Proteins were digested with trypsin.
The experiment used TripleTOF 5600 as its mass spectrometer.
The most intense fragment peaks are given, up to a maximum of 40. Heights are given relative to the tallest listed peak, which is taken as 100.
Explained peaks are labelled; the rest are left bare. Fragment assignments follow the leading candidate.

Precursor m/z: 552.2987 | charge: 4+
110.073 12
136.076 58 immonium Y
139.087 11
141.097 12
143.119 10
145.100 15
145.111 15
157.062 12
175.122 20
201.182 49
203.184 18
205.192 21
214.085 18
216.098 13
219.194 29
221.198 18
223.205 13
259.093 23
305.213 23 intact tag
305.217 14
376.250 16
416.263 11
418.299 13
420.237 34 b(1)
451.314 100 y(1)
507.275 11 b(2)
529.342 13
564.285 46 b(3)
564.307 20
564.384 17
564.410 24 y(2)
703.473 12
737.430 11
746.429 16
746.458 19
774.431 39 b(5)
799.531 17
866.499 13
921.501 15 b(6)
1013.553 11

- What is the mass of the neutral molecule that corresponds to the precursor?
  2205.166 Da, from (m/z − 1.00728) × 4.

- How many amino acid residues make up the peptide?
  A total of 14 residues.

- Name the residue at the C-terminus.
  K (lysine).

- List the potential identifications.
  (itraq8)-DSGPLFNTDYDILK(itraq8) - almost certain

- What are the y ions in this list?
  y1 and y2.

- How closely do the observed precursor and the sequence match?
  Computed m/z 552.3017, giving -5.5 ppm error.

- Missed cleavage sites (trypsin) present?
  Missed cleavages: none.